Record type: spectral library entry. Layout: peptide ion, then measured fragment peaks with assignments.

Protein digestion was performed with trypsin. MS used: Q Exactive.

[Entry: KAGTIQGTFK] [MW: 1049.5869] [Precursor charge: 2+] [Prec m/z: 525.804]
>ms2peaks
[129.103, 100] (y1-H2O)
[136.076, 32]
[922.504, 30] (y9)
[120.081, 29] (Imm-F)
[851.464, 29] (y8)
[147.113, 22] (y1)
[130.087, 19] (y1-NH3)
[452.252, 19] (y4)
[294.182, 14] (y2)
[246.128, 12]
[563.287, 12] (y5-NH3)
[155.118, 10]
[175.120, 8]
[580.309, 8] (y5)
[279.099, 8]
[904.481, 7] (b9)
[230.114, 6] (AGT internal)
[693.391, 6] (y6)
[233.093, 6]
[183.114, 6] (b2-NH3)
[251.103, 6]
[101.071, 6] (Imm-Q)
[101.108, 5] (a1)
[200.140, 5] (b2)
[387.188, 5]
[200.104, 5]
[395.229, 4] (y3)
[434.242, 4] (y4-H2O)
[242.150, 4] (IQ internal)
[254.150, 4]
[562.299, 4] (y5-H2O)
[297.193, 4]
[182.129, 4] (b2-H2O)
[212.104, 4] (AGT-H2O internal)
[503.281, 4]
[269.125, 4] (QGT-H2O internal)
[325.188, 4] (TIQ-H2O internal)
[924.501, 3]
[712.368, 3]
[773.413, 3]
[186.089, 2] (QG internal)
[834.452, 2]
[794.436, 2] (y7)
[517.296, 2] (prec-NH3^2)
[159.077, 2] (GT internal)
[404.215, 2]
[110.072, 2]
[271.141, 2]
[740.390, 2] (b8-NH3)
[287.136, 2] (QGT internal)
[191.082, 2]
[386.205, 2]
[240.134, 2] (b3-NH3)
[299.172, 2] (IQG internal)
[276.171, 2] (y2-H2O)
[119.049, 2]
[611.324, 2]
[465.246, 2]
[133.043, 2]
[739.416, 2] (b8-H2O)
[343.199, 2] (TIQ internal)
[631.346, 2]
[340.199, 2] (b4-H2O)
[416.193, 2]
[258.108, 2]
[833.462, 2] (y8-H2O)
[223.145, 2]
[158.093, 1] (QG-CO internal)
[757.412, 1] (b8)
[102.092, 1]
[167.118, 1]
[443.300, 1] (a5)
[702.381, 1]
[471.295, 1] (b5)
[382.212, 1]
[559.288, 1]
[229.101, 1]
[258.146, 1]
[417.185, 1]
[207.114, 1]
[187.071, 1]
[545.274, 1]
[103.055, 1]
[401.219, 1]
[289.190, 1]
[113.071, 1]
[228.135, 1]
[344.171, 1]
[159.113, 1]
[451.226, 1]
Probability correct: 99%